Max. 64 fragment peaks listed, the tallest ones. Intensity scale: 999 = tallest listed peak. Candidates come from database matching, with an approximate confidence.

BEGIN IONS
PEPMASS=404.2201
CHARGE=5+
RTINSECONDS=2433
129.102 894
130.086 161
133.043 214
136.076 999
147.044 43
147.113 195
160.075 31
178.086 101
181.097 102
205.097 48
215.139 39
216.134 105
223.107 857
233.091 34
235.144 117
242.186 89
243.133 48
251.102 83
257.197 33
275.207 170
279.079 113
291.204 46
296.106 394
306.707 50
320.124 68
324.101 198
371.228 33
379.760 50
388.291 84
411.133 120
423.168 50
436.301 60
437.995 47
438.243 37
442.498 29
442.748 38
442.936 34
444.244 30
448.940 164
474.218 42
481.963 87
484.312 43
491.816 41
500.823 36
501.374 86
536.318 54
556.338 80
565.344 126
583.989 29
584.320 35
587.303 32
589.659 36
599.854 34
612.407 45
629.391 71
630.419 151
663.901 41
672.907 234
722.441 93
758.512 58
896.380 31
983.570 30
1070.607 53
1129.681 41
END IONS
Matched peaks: y1 (147.113); y2 (275.207); y3 (388.291); y4 (501.374); y5 (630.419); y6 (758.512); y6^2 (379.760); y7^2 (436.301); y7^3 (291.204); y8^2 (500.823); y9 (1129.681); y9^2 (565.344); y10^2 (629.391); y11^2 (672.907); y11^3 (448.940); y12^2 (722.441); y12^3 (481.963); y13^3 (536.318); y14^3 (589.659); b2 (251.102); b3 (411.133); y1-H2O (129.102); y1-NH3 (130.086); y2-H2O (257.197); y5-H2O (612.407); y5-H2O^2 (306.707); y8-H2O^2 (491.816); y9-H2O^2 (556.338); y11-H2O^2 (663.901); b2-H2O (233.091); a2 (223.107); EL-CO internal (215.139); SK internal (216.134); LK internal (242.186); EL internal (243.133); YC[+57.0215]-CO internal (296.106); YC[+57.0215] internal (324.101); ELK internal (371.228); C[+57.0215]YV internal (423.168); VSKE internal (444.244); SKEE internal (474.218); LKEL internal (484.312); imm C(cam) (133.043); imm Y (136.076)
Potential peptides:
* SYC[+57.0215]YVSKEELKELLKK | firm
Modifications: carbamidomethylation on C3; Elemental formula: C91H149N21O28S; Precursor error: +2.0 ppm; Matched intensity: 86%; Bonds covered: 14 of 15; Taxon: Homo sapiens; Residues the ladder does not order: S1-Y2

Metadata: The biological material was derived from Homo sapiens. The sample: clinical group: histologically normal; time: fetal; material: testis; extract: basic reversed-phase peptide fractionation; method: basic reversed-phase fractionation, LTQ Orbitrap Elite; fraction: 11. Digestion was done with trypsin. Fragmentation mode: HCD.